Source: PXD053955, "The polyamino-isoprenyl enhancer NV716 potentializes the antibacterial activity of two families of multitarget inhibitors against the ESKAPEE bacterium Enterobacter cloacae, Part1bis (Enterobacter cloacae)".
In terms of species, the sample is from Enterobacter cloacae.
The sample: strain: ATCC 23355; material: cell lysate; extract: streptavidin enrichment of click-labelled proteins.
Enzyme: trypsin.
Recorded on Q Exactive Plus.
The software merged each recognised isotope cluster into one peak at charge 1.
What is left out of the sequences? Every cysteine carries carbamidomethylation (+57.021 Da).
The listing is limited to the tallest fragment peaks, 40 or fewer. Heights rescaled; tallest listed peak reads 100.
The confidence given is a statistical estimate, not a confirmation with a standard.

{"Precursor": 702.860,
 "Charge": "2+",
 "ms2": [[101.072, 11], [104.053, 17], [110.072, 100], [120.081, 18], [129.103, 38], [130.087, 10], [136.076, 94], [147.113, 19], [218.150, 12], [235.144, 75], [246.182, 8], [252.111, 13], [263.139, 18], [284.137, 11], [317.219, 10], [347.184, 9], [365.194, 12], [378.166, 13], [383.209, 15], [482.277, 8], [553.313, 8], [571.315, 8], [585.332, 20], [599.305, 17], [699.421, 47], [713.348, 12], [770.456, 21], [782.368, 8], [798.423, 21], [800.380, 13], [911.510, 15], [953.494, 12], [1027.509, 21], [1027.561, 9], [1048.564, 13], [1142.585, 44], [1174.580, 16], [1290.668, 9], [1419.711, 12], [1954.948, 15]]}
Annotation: Q immonium = 101.07; y1-H2O = 129.10; y1-NH3 = 130.09; Y immonium = 136.08; y1 = 147.11; y2 = 218.15; a2 = 235.14; b2 = 263.14; internal PW = 284.14; y3 = 317.22; b3 = 378.17; internal PWV = 383.21; internal PWVV = 482.28; internal PWVVA = 553.31; y6 = 699.42; y7 = 770.46; y9 = 1027.56; y10 = 1142.59
Top hit: YVDEQAPWVVAK
Estimated probability: 0.99
Modified residues: none
Formula: C66H97N15O19
Calculated mass: 1403.7085 Da
Cleavages seen: 7 of 11
Organism: Enterobacter cloacae
Order not shown by the fragments: Y1-V2, E4-Q5, P7-V9